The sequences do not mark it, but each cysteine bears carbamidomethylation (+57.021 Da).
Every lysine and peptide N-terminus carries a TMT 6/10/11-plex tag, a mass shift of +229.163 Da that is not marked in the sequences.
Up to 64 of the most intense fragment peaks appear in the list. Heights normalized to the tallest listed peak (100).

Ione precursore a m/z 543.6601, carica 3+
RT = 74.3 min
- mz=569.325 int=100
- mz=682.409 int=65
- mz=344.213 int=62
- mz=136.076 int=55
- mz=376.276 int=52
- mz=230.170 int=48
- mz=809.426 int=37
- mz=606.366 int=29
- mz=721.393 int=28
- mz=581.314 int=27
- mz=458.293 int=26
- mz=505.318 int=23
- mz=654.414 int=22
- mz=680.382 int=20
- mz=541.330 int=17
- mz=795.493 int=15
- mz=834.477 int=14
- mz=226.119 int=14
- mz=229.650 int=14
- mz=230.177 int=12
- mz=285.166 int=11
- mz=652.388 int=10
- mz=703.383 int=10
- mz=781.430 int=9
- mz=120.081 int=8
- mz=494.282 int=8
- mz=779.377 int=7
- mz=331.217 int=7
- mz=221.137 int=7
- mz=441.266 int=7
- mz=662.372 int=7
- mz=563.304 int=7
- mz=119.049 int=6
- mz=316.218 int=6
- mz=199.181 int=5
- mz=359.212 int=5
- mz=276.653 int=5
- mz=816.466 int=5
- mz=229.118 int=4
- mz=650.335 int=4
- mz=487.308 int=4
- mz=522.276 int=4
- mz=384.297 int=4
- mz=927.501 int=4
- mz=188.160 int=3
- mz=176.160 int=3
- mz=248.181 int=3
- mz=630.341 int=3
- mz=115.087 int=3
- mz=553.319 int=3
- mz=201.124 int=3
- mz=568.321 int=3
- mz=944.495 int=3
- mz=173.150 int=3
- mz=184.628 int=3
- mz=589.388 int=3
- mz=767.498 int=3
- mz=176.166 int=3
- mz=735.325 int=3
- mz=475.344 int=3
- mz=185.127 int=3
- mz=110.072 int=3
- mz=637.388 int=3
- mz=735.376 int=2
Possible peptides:
  NPQLIIDTEK, probability 0.99
Mods: only the fixed ones
Chemical formula: C67[13C]8H127N15[15N]2O22
Calculated monoisotopic mass: 1627.9551 Da
Precursor error: +2.1 ppm
Intensity explained: 59%
Backbone bonds with an ion: 9 of 9
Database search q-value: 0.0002
Protein: NACHT, LRR and PYD domains-containing protein 2 (NLRP2, Q9NX02)
Location: 1038-1047
Protein's organism: Homo sapiens
Explained peaks: int ID-CO at 201.124 | int PQ at 226.119 | int ID at 229.118 | whole tag at 230.170 | a1 at 316.218 | b1 at 344.213 | y1 at 376.276 | b2 at 441.266 | y2-H2O at 487.308 | y2 at 505.318 | a3 at 541.330 | b3 at 569.325 | y3 at 606.366 | a4 at 654.414 | b4 at 682.409 | y4-H2O at 703.383 | y4 at 721.393 | a5 at 767.498 | b5 at 795.493 | y5-H2O at 816.466 | y5 at 834.477

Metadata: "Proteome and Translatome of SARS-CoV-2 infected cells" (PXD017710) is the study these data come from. In terms of species, the sample is from Homo sapiens. Sample conditions: run type: fraction series; material: cells; fraction: 4. The protease here was trypsin. Mass spectrometer: Q Exactive HF. Fragmentation method: HCD.